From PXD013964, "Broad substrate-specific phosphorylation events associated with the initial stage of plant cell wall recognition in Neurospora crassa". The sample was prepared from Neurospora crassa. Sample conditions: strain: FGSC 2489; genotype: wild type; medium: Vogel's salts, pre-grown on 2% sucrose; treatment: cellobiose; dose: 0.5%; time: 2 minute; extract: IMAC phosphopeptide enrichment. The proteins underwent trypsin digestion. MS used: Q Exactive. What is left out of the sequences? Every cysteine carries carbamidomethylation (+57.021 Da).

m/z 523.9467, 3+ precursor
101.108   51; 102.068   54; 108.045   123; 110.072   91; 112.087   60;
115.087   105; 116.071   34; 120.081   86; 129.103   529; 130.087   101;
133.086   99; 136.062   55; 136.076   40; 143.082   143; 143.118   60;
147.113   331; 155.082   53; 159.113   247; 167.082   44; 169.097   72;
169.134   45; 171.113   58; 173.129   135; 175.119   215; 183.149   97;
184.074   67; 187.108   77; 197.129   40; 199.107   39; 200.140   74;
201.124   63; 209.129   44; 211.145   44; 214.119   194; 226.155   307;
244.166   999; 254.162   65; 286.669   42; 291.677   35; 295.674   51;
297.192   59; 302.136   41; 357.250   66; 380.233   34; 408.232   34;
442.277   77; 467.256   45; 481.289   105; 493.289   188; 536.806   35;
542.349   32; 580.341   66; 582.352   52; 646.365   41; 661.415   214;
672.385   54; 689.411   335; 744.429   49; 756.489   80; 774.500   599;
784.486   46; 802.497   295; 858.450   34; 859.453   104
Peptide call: AAAVPTPKAT(+79.97)PPGRR
Assignment confidence: likely, 80%
Could also be: AAAVPT(+79.97)PKATPPGRR (long shot, 5%)
The peaks do not settle the modification site.
Species: Neurospora crassa
Fragment annotation under the best match: 101.108 -> imm K | 112.087 -> imm R-NH3 | 115.087 -> a2+ | 143.082 -> b2+ | 175.119 -> y1+ | 214.119 -> b3+ | 291.677 -> y5++ | 481.289 -> y9-H3PO4++ | 580.341 -> y11-H3PO4++ | 582.352 -> y5+